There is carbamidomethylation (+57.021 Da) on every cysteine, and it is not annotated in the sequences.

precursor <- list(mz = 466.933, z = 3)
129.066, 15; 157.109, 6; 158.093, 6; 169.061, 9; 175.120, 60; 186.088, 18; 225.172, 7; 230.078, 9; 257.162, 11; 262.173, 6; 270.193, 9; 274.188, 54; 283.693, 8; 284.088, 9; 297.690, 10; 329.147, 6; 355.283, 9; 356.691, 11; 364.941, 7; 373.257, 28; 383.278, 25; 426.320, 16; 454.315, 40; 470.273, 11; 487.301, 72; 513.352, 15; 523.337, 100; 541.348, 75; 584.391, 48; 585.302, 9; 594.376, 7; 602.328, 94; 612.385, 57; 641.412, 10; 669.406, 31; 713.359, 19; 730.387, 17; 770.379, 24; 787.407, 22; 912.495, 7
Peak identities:
ion	m/z
y1 +R	175.120
y2 +V	274.188
y3 +V	373.257
y4 +N	487.301
y5 +D	602.328
y6 +Q	730.387
y7 +G	787.407
b2 +RL	270.193
b3 +L	383.278
b4 +A	454.315
b5 +S	541.348
b6 +A	612.385
b7 +G	669.406
b9 +QD	912.495
y1-H2O	157.109
y1-NH3	158.093
y2-NH3	257.162
y4-NH3	470.273
y5-NH3	585.302
y6-NH3	713.359
y6-H2O++	356.691
y7-NH3	770.379
b5-H2O	523.337
b5-H2O++	262.173
b6-H2O	594.376
b6-H2O++	297.690
a3	355.283
a4	426.320
a5	513.352
a6	584.391
a7	641.412
internal AG	129.066
internal GQ	186.088
internal DN	230.078
internal DNV	329.147
Peptide: RLLASAGQDNVVR
Probability: 99%
Mods: none
Chemical formula: C58H103N21O19
Theoretical neutral mass: 1397.7739 Da
Backbone bonds with an ion: 11 of 12
Protein's organism: Homo sapiens

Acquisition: The analysed material came from Homo sapiens. Fragmentation by HCD.